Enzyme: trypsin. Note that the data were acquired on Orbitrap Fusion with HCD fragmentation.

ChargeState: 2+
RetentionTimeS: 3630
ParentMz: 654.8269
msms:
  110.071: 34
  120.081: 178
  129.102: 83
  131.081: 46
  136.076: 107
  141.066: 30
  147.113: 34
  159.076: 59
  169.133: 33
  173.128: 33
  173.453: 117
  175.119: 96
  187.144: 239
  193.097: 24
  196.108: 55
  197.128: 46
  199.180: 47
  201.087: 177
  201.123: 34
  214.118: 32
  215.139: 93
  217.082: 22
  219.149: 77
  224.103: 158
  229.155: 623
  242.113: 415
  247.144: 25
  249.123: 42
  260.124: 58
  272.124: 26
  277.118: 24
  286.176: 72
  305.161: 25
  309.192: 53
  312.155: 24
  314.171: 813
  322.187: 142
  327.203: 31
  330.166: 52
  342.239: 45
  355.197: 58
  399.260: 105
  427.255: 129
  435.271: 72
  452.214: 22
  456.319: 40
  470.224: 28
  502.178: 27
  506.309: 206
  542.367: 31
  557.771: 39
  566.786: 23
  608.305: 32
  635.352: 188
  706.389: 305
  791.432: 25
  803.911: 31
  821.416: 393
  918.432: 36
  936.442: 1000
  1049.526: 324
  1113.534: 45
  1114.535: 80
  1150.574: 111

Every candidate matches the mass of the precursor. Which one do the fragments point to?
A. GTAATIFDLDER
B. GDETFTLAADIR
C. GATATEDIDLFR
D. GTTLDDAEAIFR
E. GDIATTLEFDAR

GTTLDDAEAIFR, listed as D. b and y ions that find a matching peak: 3 for A, 1 for B, 3 for C, 12 for D and 1 for E.

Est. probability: 99%
Fragment matches: immonium F 120.08, a2 131.08, b2-H2O 141.07, b2 159.08, y1 175.12, int. TL-CO 187.14, int. TL-H2O 197.13, int. AE 201.09, int. TL 215.14, b3-H2O 242.11, b3 260.12, int. AEA 272.12, y2-NH3 305.16, int. TLD-H2O 312.16, int. EAI 314.17, y2 322.19, int. TLD 330.17, b4-H2O 355.20, y3 435.27, b5-H2O 470.22, y4 506.31, y10-H2O++ 566.79, y5 635.35, y6 706.39, y7 821.42, y8-H2O 918.43, y8 936.44, y9 1049.53, y10 1150.57